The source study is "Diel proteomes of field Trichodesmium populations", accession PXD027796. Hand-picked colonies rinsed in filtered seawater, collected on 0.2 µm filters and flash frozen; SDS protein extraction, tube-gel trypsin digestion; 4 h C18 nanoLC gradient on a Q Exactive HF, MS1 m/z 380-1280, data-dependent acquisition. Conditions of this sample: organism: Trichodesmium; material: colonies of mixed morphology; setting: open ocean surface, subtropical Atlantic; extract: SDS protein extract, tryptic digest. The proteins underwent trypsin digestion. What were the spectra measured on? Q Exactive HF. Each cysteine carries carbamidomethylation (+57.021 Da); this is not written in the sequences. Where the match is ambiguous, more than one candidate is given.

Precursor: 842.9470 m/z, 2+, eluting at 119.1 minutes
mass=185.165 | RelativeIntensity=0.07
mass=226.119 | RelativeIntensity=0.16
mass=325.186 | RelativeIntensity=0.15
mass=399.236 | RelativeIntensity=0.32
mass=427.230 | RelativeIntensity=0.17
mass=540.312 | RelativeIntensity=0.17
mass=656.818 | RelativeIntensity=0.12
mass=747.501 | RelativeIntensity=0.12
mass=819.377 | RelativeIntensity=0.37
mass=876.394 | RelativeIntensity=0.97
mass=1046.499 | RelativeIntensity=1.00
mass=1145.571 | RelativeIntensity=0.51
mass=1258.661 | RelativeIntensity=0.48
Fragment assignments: 1046.499: y11; 876.394: y9; 1145.571: y12; 1258.661: y13; 819.377: y8; 399.236: a6; 540.312: b7; 427.230: b6; 226.119: internal PGA; 325.186: internal GIGP
Matches:
1. AGAAGVLVGIGPGAACTSR: probable
Chemical formula: C70H121N23O23S
Theoretical neutral mass: 1683.8726 Da
Bonds covered: 5 of 18
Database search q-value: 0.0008
Precursor neutral mass: 1683.879 Da
Stretches of unproven order: A1-V6, G9-I10, P12-R19